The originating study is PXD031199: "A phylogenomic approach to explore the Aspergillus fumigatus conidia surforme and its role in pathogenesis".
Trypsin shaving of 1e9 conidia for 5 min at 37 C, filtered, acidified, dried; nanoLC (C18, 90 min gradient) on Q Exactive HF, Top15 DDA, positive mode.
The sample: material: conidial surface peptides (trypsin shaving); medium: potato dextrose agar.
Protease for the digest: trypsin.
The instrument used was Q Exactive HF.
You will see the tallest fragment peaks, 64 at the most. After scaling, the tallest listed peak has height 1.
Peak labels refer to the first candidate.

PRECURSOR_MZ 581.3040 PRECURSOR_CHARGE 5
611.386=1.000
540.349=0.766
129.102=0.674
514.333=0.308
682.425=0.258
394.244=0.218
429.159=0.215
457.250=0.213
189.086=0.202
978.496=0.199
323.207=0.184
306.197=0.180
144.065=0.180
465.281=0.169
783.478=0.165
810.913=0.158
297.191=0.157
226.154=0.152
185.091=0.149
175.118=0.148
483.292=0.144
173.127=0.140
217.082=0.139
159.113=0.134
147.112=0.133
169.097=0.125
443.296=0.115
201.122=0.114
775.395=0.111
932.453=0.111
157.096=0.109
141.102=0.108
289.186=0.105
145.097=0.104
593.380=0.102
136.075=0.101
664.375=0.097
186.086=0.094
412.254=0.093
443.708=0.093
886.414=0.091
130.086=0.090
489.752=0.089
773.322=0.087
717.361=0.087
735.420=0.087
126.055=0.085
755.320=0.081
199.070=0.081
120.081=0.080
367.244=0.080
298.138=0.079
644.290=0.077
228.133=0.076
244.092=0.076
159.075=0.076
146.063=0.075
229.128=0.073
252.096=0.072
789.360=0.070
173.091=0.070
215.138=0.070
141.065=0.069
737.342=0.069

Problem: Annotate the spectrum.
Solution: 147.112: y1, 289.186: y3, 145.097: y3²⁺, 514.333: y5, 611.386: y6, 306.197: y6²⁺, 682.425: y7, 783.478: y8, 185.091: b2, 429.159: b4, 644.290: b6, 773.322: b7, 886.414: b8, 443.708: b8²⁺, 775.395: b14²⁺, 810.913: b15²⁺, 932.453: b17²⁺, 129.102: y1-H2O, 130.086: y1-NH3, 201.122: y2-NH3, 755.320: b7-H2O, 157.096: a2, 297.191: internal PKA, 298.138: internal PAE, 323.207: internal PPK, 367.244: internal PLR, 394.244: internal APPK, 465.281: internal PPKAA, 664.375: internal PLRPAE

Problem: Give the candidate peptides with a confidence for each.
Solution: PSEDSKELPLRPAEAQDANATAPPKAAK (confident)

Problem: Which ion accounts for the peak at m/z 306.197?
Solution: You are looking at y6²⁺ at m/z 306.197, which corresponds to the last 6 residues (PPKAAK), charge 2+.

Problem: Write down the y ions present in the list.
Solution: y1, y3, y5, y6, y7 and y8.

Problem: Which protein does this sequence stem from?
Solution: Probable threonine--tRNA ligase, cytoplasmic (CNMCM8927_007057, A0AAN5YPE6, Aspergillus lentulus), residues 2 to 29.

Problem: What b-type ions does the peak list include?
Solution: b2, b4, b6, b7, b8, b14, b15 and b17.